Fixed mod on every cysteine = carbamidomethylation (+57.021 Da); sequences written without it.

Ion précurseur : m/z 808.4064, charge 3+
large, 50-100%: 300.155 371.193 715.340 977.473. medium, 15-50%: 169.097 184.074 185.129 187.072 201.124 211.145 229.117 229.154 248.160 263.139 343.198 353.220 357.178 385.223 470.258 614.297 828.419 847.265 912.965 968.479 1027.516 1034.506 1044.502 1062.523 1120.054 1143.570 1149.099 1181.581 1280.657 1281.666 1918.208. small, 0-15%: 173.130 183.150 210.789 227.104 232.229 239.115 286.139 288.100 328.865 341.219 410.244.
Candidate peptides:
* AIDAVESVINFVVSEITGGDHTK plus a sodium ion in place of a proton (+21.982 Da), site not determined - 90%
Source protein: Apolipophorins (Q9U943); Residues: 2732-2754
Ion assignments: y2 248.160; y3 385.223; y6 614.297; y7 715.340; y8 828.419; y10 1044.502; y11 1143.570; y18^2 977.473; y20^2 1062.523; y21^2 1120.054; b2 185.129; b3 300.155; b4 371.193; b5 470.258; b10 1034.506; b11 1181.581; b12 1280.657; y18-H2O^2 968.479; a4 343.198; internal DA 187.072; internal ID-CO 201.124; internal ID 229.117; internal HT 239.115; internal DAV 286.139; b12 13C 1281.666

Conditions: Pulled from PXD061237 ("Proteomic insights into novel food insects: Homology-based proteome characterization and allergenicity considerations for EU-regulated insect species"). Proteolysis: trypsin. MS instrument: Q Exactive HF.